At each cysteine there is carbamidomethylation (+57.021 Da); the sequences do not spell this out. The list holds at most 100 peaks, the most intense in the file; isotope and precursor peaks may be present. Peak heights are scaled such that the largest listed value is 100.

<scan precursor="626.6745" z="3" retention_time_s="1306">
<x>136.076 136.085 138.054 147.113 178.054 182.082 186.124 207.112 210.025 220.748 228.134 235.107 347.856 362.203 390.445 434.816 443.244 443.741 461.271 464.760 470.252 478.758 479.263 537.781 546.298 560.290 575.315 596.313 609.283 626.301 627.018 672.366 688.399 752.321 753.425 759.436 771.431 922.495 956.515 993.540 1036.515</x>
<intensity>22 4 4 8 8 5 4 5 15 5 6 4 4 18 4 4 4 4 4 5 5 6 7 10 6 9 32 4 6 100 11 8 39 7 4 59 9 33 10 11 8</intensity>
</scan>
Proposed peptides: {"GKKVDGSVNAYAINVSQK": 0.99}
Precursor mass error: +0.5 ppm
Cleavages seen: 11 of 17
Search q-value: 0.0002
Assignments: y1 (147.113), y3 (362.203), y4 (461.271), y5 (575.315), y6 (688.399), y7 (759.436), y8 (922.495), y9 (993.540), b2 (186.124), b7 (672.366), b8 (771.431), b9 2+ (443.244), b10 (956.515), b10 2+ (478.758), b11 2+ (560.290), b8-H2O (753.425), b10-NH3 2+ (470.252), internal-AY-CO (207.112), internal-IN (228.134), internal-AY (235.107), immonium Y (136.076), b10 2+ 13C (479.263)

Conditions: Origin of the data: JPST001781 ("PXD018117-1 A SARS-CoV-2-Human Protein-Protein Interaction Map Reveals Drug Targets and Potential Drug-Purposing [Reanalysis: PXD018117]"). Protein digestion was performed with trypsin. Which instrument? Q Exactive Plus.